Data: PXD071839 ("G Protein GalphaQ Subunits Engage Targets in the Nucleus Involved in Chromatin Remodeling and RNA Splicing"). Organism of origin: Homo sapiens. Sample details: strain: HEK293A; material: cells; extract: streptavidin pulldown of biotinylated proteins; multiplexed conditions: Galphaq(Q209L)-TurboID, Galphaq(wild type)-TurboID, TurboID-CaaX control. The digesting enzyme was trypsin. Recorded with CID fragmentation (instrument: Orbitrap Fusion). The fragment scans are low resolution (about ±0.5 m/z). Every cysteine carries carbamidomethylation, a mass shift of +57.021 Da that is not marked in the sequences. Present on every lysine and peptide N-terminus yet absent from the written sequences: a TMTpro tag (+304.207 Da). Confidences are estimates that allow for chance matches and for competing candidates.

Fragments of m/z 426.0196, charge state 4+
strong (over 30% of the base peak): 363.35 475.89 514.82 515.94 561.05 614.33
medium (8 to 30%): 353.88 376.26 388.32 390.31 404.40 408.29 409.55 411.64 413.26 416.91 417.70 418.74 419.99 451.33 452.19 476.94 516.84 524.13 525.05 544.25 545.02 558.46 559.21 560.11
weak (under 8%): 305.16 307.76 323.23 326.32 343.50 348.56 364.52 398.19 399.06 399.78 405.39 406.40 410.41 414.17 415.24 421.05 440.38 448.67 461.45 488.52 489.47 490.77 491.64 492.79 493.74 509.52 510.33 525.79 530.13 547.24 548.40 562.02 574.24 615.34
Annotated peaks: 451.33 -> y1, 614.33 -> y2, 475.89 -> b4^2, 544.25 -> b5^2, 363.35 -> b5^3, 452.19 -> y1 13C, 615.34 -> y2 13C
Proposed sequence: KAAAHYK - very likely, 90%
Calculated monoisotopic mass: 1700.0555 Da
Share of listed intensity explained: 26%
Backbone bonds with an ion: 3 of 6
Residues the ladder does not order: K1-A4